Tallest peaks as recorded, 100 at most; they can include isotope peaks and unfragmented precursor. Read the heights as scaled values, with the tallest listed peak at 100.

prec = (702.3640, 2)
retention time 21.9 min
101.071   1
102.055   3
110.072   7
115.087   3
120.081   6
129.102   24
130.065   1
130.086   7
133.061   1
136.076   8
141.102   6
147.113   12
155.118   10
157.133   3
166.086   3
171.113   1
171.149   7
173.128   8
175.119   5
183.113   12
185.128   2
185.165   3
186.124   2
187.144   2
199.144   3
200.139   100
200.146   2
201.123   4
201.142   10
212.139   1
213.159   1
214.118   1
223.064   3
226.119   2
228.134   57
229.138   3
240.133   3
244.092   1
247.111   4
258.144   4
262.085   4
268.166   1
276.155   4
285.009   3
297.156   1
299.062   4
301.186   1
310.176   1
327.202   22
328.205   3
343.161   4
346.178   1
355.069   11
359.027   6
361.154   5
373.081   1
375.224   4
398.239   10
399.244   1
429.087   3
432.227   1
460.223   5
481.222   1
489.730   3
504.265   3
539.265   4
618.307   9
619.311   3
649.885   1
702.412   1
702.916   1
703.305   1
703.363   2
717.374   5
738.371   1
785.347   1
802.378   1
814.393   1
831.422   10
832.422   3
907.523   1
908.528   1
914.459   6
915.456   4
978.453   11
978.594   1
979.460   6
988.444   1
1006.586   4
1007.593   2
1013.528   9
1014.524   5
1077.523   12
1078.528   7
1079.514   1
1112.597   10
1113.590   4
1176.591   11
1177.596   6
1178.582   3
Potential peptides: {"NIVVM[+15.9949]NVNEVEK": "secure"}
Molecular formula: C59H102N16O21S | Monoisotopic mass: 1402.7126 Da | Mass error: +0.6 ppm | From protein: Aspartate-semialdehyde dehydrogenase (asd, C7GFF4) | Position in protein: 66-77 | Taxon: Roseburia intestinalis | Precursor neutral mass: 1402.713 Da | Order taken from the database: N1-I2
Fragment matches:
* 102.055 = imm. E
* 129.102 = y1-H2O
* 130.086 = y1-NH3
* 147.113 = y1
* 171.149 = internal VV-CO
* 185.165 = internal IV-CO
* 186.124 = internal NV-CO
* 199.144 = internal VV
* 200.139 = a2
* 201.142 = a2 M+1
* 213.159 = internal IV
* 214.118 = internal NV
* 228.134 = b2
* 229.138 = b2 M+1
* 244.092 = internal NE
* 247.111 = internal VM[+15.9949]
* 258.144 = y2-H2O
* 262.085 = internal M[+15.9949]N
* 276.155 = y2
* 310.176 = b3-NH3
* 327.202 = b3
* 328.205 = b3 M+1
* 343.161 = internal VNE
* 346.178 = internal VVM[+15.9949]
* 361.154 = internal VM[+15.9949]N
* 375.224 = y3
* 460.223 = internal VVM[+15.9949]N
* 481.222 = y8-NH3++
* 489.730 = y8++
* 504.265 = y4
* 539.265 = y9++
* 618.307 = y5
* 619.311 = y5 M+1
* 717.374 = y6
* 814.393 = y7-NH3
* 831.422 = y7
* 832.422 = y7 M+1
* 914.459 = y8-CH4SO
* 915.456 = y8-CH4SO M+1
* 978.453 = y8
* 979.460 = y8 M+1
* 1013.528 = y9-CH4SO
* 1014.524 = y9-CH4SO M+1
* 1077.523 = y9
* 1078.528 = y9 M+1
* 1112.597 = y10-CH4SO
* 1176.591 = y10
* 1177.596 = y10 M+1

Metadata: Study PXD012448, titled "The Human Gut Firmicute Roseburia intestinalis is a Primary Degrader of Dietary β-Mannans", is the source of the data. Sample: Roseburia intestinalis L1-82. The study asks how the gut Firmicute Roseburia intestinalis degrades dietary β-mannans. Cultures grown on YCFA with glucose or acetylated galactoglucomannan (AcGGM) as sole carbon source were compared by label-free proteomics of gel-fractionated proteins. Sample details: strain: L1-82; genome: PRJNA30005; medium: YCFA with 0.5% glucose; time: mid-exponential phase. Cleavage enzyme: trypsin. The instrument in this experiment was Q Exactive; ions were fragmented by HCD.